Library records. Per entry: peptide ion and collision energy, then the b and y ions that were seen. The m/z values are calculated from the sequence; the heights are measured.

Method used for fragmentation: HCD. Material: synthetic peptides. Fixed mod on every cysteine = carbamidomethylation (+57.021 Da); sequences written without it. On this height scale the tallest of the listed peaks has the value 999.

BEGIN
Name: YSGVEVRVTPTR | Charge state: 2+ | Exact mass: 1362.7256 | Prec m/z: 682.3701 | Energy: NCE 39
175.119=999 <y1>;
251.103=226 <b2>;
276.167=32 <y2>;
308.124=220 <b3>;
365.222=47 <y6²⁺>;
373.219=263 <y3>;
396.206=6 <b7²⁺>;
407.193=68 <b4>;
414.756=641 <y7²⁺>;
474.267=210 <y4>;
479.277=32 <y8²⁺>;
496.264=4 <b9²⁺>;
528.812=20 <y9²⁺>;
536.235=43 <b5>;
557.322=86 <y10²⁺>;
573.336=254 <y5>;
600.838=112 <y11²⁺>;
635.304=17 <b6>;
791.405=93 <b7>;
890.473=21 <b8>;
957.548=22 <y8>;
991.521=70 <b9>;
1088.573=5 <b10>;
1113.637=7 <y10>;
1189.621=55 <b11>;
1200.670=6 <y11>
END

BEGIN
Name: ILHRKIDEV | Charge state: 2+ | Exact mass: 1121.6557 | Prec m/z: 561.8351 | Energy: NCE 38
118.086=131 <y1>;
227.175=156 <b2>;
324.719=47 <b5²⁺>;
364.234=142 <b3>;
381.261=162 <b6²⁺>;
438.774=287 <b7²⁺>;
448.751=423 <y7²⁺>;
503.296=197 <b8²⁺>;
505.293=249 <y8²⁺>;
520.335=86 <b4>;
648.430=370 <b5>;
759.436=308 <y6>;
761.514=116 <b6>;
876.541=296 <b7>;
896.495=999 <y7>;
1005.584=76 <b8>;
1009.579=298 <y8>
END

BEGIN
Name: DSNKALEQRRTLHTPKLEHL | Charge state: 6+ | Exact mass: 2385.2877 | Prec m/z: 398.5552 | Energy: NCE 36
132.102=903 <y1>;
203.066=64 <b2>;
223.106=28 <b4²⁺>;
246.150=25 <y6³⁺>;
256.147=57 <y4²⁺>;
269.161=999 <y2>;
320.195=68 <y5²⁺>;
368.721=988 <y6²⁺>;
396.896=69 <y10³⁺>;
398.203=574 <y3>;
419.245=182 <y7²⁺>;
487.775=53 <y8²⁺>;
511.287=412 <y4>;
543.650=53 <y13³⁺>;
544.317=74 <y9²⁺>;
594.840=64 <y10²⁺>;
624.359=60 <y15³⁺>;
639.382=246 <y5>;
648.038=69 <y16³⁺>;
736.435=185 <y6>
END

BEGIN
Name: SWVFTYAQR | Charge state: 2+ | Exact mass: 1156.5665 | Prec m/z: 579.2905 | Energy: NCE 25
175.119=17 <y1>;
274.119=965 <b2>;
303.178=17 <y2>;
373.187=257 <b3>;
374.215=62 <y3>;
442.735=14 <y7²⁺>;
520.255=31 <b4>;
537.278=142 <y4>;
621.303=13 <b5>;
638.326=341 <y5>;
785.394=999 <y6>;
884.462=824 <y7>
END